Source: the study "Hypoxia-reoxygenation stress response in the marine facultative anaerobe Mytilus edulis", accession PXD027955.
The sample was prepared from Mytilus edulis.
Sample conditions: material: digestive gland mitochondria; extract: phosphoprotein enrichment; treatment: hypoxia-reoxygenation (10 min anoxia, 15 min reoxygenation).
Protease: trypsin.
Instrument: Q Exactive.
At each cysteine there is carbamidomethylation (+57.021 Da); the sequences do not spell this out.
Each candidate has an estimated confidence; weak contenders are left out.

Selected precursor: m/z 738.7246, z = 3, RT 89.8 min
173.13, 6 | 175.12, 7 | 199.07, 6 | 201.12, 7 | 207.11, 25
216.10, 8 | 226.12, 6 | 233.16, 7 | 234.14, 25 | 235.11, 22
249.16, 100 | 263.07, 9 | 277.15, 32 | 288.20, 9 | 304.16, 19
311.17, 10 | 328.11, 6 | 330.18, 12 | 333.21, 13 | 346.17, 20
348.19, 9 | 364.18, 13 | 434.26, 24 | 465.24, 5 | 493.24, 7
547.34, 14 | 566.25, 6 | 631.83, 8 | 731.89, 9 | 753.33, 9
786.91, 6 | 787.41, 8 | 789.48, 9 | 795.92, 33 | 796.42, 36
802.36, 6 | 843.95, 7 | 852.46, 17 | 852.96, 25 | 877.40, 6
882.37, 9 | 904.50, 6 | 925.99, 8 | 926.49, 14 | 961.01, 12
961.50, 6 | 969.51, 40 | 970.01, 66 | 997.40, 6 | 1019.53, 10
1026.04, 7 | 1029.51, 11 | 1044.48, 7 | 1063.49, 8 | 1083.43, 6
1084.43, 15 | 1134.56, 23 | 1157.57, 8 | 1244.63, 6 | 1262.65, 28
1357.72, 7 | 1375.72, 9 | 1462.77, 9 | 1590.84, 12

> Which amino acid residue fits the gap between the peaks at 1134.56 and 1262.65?
Here the gap is 128.09, a match for lysine (K) with its residue mass of 128.09.

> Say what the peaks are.
234.14  y2
333.21  y3
434.26  y4
547.34  y5
789.48  y7
904.50  y8
1019.53  y9
1134.56  y10
1262.65  y11
631.83  y11++
1375.72  y12
1462.77  y13
731.89  y13++
1590.84  y15
795.92  y15++
852.46  y16++
925.99  y17++
969.51  y18++
1026.04  y19++
277.15  b2
364.18  b3
1244.63  y11-H2O
1357.72  y12-H2O
786.91  y15-H2O++
787.41  y15-NH3++
843.95  y16-NH3++
346.17  b3-H2O
493.24  b4-H2O
249.16  a2
173.13  internal-LS-CO
201.12  internal-LS
207.11  internal-SF-CO
216.10  internal-GAS
235.11  internal-SF
330.18  internal-LSF-H2O
348.19  internal-LSF
796.42  y15++ isotope
852.96  y16++ isotope
926.49  y17++ isotope
970.01  y18++ isotope

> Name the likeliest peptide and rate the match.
{"YLSFIGASIKDDDNKLTVSK": "99%"}

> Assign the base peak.
At m/z 249.16 the ion is a2, which denotes the first 2 residues (YL), charge 1+, minus CO.

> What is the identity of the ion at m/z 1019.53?
m/z 1019.53 is due to y9, that is, the last 9 residues (DDNKLTVSK), charge 1+.